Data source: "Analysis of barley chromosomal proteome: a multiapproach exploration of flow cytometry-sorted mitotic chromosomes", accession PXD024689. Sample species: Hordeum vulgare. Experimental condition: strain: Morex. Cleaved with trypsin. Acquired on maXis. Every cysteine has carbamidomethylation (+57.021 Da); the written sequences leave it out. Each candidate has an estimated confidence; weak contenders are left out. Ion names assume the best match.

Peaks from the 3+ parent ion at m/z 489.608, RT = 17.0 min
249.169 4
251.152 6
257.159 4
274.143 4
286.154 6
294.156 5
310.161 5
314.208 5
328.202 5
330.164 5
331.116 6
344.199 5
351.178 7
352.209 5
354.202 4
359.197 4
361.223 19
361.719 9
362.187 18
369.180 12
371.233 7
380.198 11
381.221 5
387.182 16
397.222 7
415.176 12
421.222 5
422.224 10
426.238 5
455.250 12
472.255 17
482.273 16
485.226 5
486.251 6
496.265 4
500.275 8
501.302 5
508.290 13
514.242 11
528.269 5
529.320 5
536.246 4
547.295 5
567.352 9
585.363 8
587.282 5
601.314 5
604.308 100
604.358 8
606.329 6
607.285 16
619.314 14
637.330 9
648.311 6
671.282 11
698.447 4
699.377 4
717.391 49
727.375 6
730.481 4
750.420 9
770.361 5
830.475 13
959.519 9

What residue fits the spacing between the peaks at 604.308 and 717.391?
Observed difference: 113.083. Matching residue: leucine or isoleucine (L/I). Residue mass: 113.084.

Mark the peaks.
604.31 = y5+ | 717.39 = y6+ | 361.22 = y3+ | 362.19 = b3-H2O+ | 472.26 = y4-NH3+ | 619.31 = b5-H2O+ | 830.48 = y7+ | 508.29 = b4+ | 380.20 = b3+ | 637.33 = b5+ | 959.52 = y8+ | 750.42 = b6+ | 500.28 = internal-LEKE | 371.23 = internal-LEK | 251.15 = b2+ | 344.20 = y3-NH3+ | 587.28 = y5-NH3+ | 310.16 = b5-H2O++ | 257.16 = y2-NH3+ | 359.20 = y6++ | 699.38 = y6-H2O+

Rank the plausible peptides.
1. HLEKELLDQSVR [99%]

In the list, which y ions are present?
y3, y5, y6, y7 and y8.

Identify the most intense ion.
The ion y5+ gives the peak at m/z 604.308; it corresponds to the last 5 residues (DQSVR), charge 1+.

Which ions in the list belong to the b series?
b2, b3, b4, b5 and b6.

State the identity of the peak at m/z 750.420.
m/z 750.420 represents b6+, namely the first 6 residues (HLEKEL), charge 1+.